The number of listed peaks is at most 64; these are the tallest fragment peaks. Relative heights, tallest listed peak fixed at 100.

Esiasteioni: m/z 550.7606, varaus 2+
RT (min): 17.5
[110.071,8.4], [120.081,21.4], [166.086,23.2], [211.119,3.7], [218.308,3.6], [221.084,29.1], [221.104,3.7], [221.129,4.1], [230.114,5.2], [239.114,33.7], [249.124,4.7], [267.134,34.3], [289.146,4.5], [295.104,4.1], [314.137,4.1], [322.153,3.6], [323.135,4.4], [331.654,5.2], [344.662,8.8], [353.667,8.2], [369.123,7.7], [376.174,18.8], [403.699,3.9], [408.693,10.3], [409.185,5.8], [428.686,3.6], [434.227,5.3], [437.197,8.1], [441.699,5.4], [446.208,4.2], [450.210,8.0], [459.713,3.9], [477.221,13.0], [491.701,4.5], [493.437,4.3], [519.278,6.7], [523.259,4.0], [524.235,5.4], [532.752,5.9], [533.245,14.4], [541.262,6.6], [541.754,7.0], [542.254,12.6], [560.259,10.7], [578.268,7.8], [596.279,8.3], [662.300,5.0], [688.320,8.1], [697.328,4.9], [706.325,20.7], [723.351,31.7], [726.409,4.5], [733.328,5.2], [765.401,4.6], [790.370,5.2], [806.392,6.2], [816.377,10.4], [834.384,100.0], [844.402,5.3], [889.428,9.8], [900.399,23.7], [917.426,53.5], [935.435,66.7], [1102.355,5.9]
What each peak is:
166.086 → y1 +F
267.134 → y2 +T
239.114 → b2 +TH
376.174 → b3 +H
477.221 → b4 +T
578.268 → b5 +T
706.325 → b6 +Q
353.667 → b6²⁺
834.384 → b7 +Q
935.435 → b8 +T
249.124 → y2-H2O
844.402 → y7-H2O
221.104 → b2-H2O
560.259 → b5-H2O
688.320 → b6-H2O
344.662 → b6-H2O²⁺
816.377 → b7-H2O
408.693 → b7-H2O²⁺
409.185 → b7-NH3²⁺
917.426 → b8-H2O
211.119 → a2
806.392 → a7
541.754 → p-H2O²⁺
230.114 → int TQ
110.071 → Imm-H
120.081 → Imm-F
Sequence: THHTTQQTF
Conf.: confident
PTMs: none | Formula: C47H69N15O16 | Mass error: +1.8 ppm | Matched intensity: 64% | Bond coverage: 7 of 8 | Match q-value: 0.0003 | Protein match: Ubiquitin-associated protein 2-like (UBAP2L, Q14157) | Organism: Homo sapiens | Measured neutral mass: 1099.507 Da

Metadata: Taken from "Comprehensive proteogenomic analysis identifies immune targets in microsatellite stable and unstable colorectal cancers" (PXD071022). The sample is from Homo sapiens. Conditions of this sample: material: primary tumor tissue (colon); clinical group: colorectal adenocarcinoma; extract: HLA class I peptides (W6/32 immunoprecipitation). These are peptides measured without any protease digest. Source instrument: Orbitrap Ascend.